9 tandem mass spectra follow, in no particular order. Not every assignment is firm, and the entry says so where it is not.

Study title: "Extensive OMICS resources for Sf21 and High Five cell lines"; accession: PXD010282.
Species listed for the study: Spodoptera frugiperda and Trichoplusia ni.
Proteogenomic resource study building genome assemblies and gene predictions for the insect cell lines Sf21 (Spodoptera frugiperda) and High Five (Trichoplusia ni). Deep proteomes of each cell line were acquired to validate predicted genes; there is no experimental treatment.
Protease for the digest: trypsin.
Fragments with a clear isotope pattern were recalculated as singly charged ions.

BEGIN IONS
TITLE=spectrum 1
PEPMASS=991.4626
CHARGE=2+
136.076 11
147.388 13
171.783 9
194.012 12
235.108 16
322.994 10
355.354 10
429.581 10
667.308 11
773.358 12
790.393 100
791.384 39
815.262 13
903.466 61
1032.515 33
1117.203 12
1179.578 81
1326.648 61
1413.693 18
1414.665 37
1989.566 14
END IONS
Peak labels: 790.393 [y7]; 1179.578 [y10]; 1326.648 [y11]; 903.466 [y8]; 1032.515 [y9]; 1413.693 [y12]; 235.108 [b2]; 773.358 [y7-NH3]; 136.076 [imm(Y)]
Assignment: YAMTTSFFELPSASSWR picked at isotope +1 (0.90)
Modified residues: none
Chemical formula: C91H129N21O27S
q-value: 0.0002

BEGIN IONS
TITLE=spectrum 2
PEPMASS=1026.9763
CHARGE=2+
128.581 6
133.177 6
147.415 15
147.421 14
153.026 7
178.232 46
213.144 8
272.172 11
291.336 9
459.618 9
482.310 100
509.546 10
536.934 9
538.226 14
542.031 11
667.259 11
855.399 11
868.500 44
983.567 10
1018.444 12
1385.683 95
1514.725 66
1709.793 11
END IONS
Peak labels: 482.310 [y4]; 1385.683 [y12]; 1514.725 [y13]; 868.500 [y7]; 538.226 [b5]; 272.172 [y2]
Assignment: DEVGHESNSNDWTVPLPR picked at isotope +1 (0.90)
Modified residues: none
Chemical formula: C87H130N26O32
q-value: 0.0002

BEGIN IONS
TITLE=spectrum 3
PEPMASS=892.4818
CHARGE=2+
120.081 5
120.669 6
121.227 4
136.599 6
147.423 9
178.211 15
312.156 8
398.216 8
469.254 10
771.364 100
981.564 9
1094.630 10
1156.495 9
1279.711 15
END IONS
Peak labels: 1279.711 [y12]; 1094.630 [y10]; 469.254 [y4]; 981.564 [y9]; 398.216 [y3]; 120.081 [imm(F)]
Assignment: AFN(deam)GLGQLNALTLAHNK picked at isotope +1 (0.90)
Modified residues: deamidation on N3
Chemical formula: C79H127N23O24

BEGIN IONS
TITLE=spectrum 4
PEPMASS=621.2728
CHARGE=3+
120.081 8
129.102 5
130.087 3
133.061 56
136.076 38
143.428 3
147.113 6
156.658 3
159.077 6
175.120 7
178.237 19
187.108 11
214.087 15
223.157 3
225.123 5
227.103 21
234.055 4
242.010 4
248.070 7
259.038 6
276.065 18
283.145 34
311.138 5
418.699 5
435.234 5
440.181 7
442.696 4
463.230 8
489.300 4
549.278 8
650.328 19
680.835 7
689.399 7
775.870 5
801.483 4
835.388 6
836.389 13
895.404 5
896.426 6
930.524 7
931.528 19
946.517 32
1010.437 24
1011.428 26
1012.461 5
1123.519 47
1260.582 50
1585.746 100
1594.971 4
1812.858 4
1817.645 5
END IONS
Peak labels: 1585.746 [y13]; 1260.582 [y10]; 1123.519 [y9]; 1010.437 [y8]; 650.328 [y5]; 276.065 [b2]; 463.230 [PEVH internal]; 549.278 [y4]; 248.070 [a2]; 175.120 [y1]; 895.404 [y7]
Assignment: DC(cam)PEVHIDNMTTSWR picked at isotope +1 (0.99)
Modified residues: carbamidomethylation on C2
Chemical formula: C77H117N23O27S2
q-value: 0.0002

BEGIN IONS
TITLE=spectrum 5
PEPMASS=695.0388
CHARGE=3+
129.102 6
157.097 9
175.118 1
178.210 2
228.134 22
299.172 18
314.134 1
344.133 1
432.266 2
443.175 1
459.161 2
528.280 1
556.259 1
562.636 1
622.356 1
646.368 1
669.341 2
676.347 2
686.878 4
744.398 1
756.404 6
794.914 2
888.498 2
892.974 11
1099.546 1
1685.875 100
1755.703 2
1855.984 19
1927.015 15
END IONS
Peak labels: 1685.875 [y14]; 228.134 [b2]; 1855.984 [y16]; 299.172 [b3]; 1927.015 [y17]; 892.974 [y15++]; 157.097 [b1]; 129.102 [a1]; 686.878 [y11++]; 676.347 [y5]; 794.914 [y13++]; 432.266 [y3]; 556.259 [PTDEL internal]; 175.118 [y1]; 314.134 [PTD internal]; 622.356 [y10++]; 744.398 [y12++]; 443.175 [PTDE internal]
Assignment: (carb)-LAAVPTDELLLLDEDTRR (0.85)
Modified residues: carbamylation on the N-terminus
Chemical formula: C89H151N25O32
Precursor mass error: -0.5 ppm
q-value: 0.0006

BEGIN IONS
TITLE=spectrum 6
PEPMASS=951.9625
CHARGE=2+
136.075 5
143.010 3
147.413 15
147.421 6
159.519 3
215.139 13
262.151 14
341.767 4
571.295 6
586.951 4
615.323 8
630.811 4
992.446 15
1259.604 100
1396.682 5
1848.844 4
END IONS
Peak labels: 1259.604 [y12]; 992.446 [y9]; 262.151 [y2]; 215.139 [b2]; 571.295 [y5]; 136.075 [imm(Y)]; 1396.682 [y13]
Assignment: TLYQHPAVSGYNPPDSR picked at isotope +1 (0.90)
Modified residues: none
Chemical formula: C84H124N24O27
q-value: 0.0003

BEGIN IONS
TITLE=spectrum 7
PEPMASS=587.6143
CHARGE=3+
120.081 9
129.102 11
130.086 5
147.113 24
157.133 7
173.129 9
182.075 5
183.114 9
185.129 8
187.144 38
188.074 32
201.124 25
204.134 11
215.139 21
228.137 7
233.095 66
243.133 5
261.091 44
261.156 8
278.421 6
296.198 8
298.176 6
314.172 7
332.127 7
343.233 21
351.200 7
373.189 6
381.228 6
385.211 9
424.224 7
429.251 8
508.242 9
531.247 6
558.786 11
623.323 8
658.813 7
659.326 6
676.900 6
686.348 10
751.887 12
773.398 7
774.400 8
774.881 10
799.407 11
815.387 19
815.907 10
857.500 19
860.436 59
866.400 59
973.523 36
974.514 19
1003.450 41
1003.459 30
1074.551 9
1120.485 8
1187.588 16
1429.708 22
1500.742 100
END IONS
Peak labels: 1500.742 [y14]; 233.095 [a2]; 866.400 [y8]; 261.091 [b2]; 1003.459 [y9]; 147.113 [y1]; 1429.708 [y13]; 215.139 [LE-CO internal]; 1187.588 [y11]; 204.134 [y2]; 129.102 [y1-H2O]; 120.081 [imm(F)]; 385.211 [ALEA internal]; 185.129 [AL internal]; 351.200 [y3]; 332.127 [b3]; 658.813 [y12++]; 314.172 [EAL internal]; 157.133 [AL-CO internal]; 243.133 [LE internal]; 130.086 [y1-NH3]
Assignment: MEALEALHN(deam)QASNFGK (0.75); MEALEALHNQASN(deam)FGK (0.10); MEALEALHNQ(deam)ASNFGK (0.10)
The doubt is over which residue is modified.

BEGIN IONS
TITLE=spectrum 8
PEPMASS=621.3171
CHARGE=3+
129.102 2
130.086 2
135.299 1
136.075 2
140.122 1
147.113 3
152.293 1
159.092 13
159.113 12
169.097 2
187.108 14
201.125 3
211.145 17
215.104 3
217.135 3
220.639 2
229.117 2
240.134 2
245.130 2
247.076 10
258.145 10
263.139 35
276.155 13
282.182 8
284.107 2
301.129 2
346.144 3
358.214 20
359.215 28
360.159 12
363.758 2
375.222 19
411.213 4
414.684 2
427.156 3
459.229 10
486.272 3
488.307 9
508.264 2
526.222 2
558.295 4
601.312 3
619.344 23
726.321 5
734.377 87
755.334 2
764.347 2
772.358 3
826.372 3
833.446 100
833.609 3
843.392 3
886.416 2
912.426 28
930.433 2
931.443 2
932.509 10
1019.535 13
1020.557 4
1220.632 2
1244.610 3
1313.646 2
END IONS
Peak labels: 833.446 [y7]; 734.377 [y6]; 912.426 [b9-H2O]; 619.344 [y5]; 375.222 [y3]; 187.108 [b2]; 159.092 [imm(W)]; 276.155 [y2]; 1019.535 [y9]; 360.159 [DML internal]; 159.113 [a2]; 258.145 [y2-H2O]; 247.076 [DM internal]; 932.509 [y8]; 459.229 [VDML internal]; 488.307 [y4]; 282.182 [b3-H2O]; 772.358 [b7]; 215.104 [VD internal]; 346.144 [VDM internal]; 486.272 [b4]; 843.392 [b8]; 1244.610 [y12-H2O]; 217.135 [ML-CO internal]; 826.372 [b8-NH3]; 201.125 [SL internal]; 147.113 [y1]; 931.443 [b9 M+1]; 301.129 [WN internal]; 755.334 [b7-NH3]; 930.433 [b9]; 169.097 [b2-H2O]; 245.130 [ML internal]; 129.102 [y1-H2O]; 229.117 [VE internal]; 130.086 [y1-NH3]
Assignment: VSLWNN(deam)GASVVDMLVEK (0.55); VSLWN(deam)NGASVVDMLVEK (0.40)
The doubt is over which residue is modified.

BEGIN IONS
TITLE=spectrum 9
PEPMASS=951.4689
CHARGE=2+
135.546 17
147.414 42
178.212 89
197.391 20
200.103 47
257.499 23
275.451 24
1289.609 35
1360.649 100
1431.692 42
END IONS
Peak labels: 1360.649 [y13]; 200.103 [b2]; 1431.692 [y14]; 1289.609 [y12]
Assignment: AQASLAANTFAITGHGEN(deam)K (0.30); AQASLAAN(deam)TFAITGHGENK (0.25)
The doubt is over which residue is modified.